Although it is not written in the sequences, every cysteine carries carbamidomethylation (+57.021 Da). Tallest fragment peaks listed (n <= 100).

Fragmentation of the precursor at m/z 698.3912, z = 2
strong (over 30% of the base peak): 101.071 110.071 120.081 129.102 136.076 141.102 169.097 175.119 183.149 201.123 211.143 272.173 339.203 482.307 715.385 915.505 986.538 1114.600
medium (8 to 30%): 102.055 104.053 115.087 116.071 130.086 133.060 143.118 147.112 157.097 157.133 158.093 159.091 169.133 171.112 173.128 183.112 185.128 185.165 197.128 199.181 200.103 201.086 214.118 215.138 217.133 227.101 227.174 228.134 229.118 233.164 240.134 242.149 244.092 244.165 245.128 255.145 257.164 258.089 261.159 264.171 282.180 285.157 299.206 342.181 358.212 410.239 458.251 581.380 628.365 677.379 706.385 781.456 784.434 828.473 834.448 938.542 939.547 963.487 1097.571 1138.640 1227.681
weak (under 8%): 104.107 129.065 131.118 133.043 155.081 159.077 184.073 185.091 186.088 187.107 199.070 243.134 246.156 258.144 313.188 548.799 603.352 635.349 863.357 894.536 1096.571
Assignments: y1 +R at 175.119, y2 +P at 272.173, y3 +W at 458.251, y5 +GL at 628.365, y6 +S at 715.385, y7 +L at 828.473, y8 +S at 915.505, y9 +A at 986.538, y10 +Q at 1114.600, y11 +L at 1227.681, b2 +AP at 169.097, b3 +L at 282.180, b4 +Q at 410.239, b10 at 938.542, y1-NH3 at 158.093, y2-NH3 at 255.145, y10-NH3 at 1097.571, y10-H2O 2+ at 548.799, b3-H2O at 264.171, a2 at 141.102, LSG-H2O internal at 240.134, LSG internal at 258.144, LQA internal at 313.188, PLQ internal at 339.203, imm(Q) at 101.071, imm(W) at 159.091
Leading candidate: APLQASLSGLWPR
P(correct): 0.99
Other contenders: none
Calculated mass: 1394.7670 Da; Precursor mass error: +0.6 ppm; Share of listed intensity explained: 40%; Backbone bonds with an ion: 10 of 12; Observed mass: 1394.768 Da

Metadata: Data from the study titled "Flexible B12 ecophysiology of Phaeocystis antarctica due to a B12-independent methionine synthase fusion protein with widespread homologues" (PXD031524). Origin (species): Phaeocystis antarctica. Cleaved with trypsin. Spectra from Q Exactive.